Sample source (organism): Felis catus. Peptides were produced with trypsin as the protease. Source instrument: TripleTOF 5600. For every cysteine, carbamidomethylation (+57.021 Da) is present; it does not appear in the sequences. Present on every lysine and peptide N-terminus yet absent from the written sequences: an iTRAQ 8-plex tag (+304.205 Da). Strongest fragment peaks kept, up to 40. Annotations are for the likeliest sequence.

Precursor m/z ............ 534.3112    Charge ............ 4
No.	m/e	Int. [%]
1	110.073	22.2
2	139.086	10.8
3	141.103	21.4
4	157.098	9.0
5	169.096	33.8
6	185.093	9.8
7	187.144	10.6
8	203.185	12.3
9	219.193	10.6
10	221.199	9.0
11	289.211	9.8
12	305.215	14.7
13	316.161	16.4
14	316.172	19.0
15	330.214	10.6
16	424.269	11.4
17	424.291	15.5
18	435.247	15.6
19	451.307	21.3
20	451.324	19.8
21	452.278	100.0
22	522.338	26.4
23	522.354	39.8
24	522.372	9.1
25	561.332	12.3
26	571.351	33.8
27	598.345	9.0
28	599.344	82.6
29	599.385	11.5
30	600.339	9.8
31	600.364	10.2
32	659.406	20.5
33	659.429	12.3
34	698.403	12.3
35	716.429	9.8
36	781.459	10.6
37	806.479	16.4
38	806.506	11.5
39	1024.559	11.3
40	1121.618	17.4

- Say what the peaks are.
  451.324: y1, 522.354: y2, 659.406: y3, 330.214: y3^2, 806.479: y4, 561.332: y7^2, 452.278: b1, 599.344: b2, 781.459: b4-H2O, 424.291: a1, 571.351: a2, 141.103: internal PA-CO, 169.096: internal PA, 110.073: imm. H

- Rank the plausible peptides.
  FFVTTLPAFFHAK
ID confidence: confident, 99%